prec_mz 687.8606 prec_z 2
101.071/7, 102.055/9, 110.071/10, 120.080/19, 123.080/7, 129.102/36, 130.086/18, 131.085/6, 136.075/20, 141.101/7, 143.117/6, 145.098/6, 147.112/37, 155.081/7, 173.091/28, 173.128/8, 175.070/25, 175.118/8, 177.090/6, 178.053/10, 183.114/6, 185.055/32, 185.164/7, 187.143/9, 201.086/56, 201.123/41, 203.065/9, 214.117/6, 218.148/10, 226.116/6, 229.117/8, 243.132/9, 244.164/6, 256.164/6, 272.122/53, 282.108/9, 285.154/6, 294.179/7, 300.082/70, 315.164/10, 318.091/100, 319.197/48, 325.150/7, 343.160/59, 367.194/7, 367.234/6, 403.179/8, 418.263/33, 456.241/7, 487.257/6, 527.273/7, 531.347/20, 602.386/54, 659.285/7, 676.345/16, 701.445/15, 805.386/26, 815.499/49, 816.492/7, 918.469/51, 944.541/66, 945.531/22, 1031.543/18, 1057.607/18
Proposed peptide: DSDIENVAIVTAK (0.99)
Elemental formula: C58H99N15O23 | Calculated monoisotopic mass: 1373.7038 Da | Error: +2.1 ppm | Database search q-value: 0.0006 | From protein: Argonaut-like protein (agnB, Q54G64) | Protein's organism: Dictyostelium discoideum | Neutral mass: 1373.707 Da
Fragment assignments: 318.091 (b3) | 300.082 (b3-H2O) | 944.541 (y9) | 343.160 (int(ENV)) | 602.386 (y6) | 815.499 (y8) | 319.197 (y3) | 201.123 (y2-NH3) | 147.112 (y1) | 129.102 (y1-H2O) | 418.263 (y4) | 185.055 (b2-H2O) | 173.091 (int(TA)) | 175.070 (a2) | 531.347 (y5) | 130.086 (y1-NH3) | 1057.607 (y10) | 701.445 (y7) | 218.148 (y2) | 203.065 (b2) | 243.132 (int(IE)) | 102.055 (E immonium) | 229.117 (int(DI)) | 325.150 (int(ENV-H2O)) | 456.241 (int(IENV)) | 155.081 (int(TA-H2O)) | 285.154 (int(NVA)) | 145.098 (int(TA-CO)) | 214.117 (int(NV))

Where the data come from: Species in the dataset: Dictyostelium discoideum and Salmonella enterica subsp. enterica serovar Typhimurium str. 14028S. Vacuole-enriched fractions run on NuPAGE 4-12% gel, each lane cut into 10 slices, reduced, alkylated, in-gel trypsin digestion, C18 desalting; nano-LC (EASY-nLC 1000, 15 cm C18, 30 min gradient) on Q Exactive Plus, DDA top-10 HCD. The proteins underwent trypsin digestion. For these spectra the fragmentation method was HCD.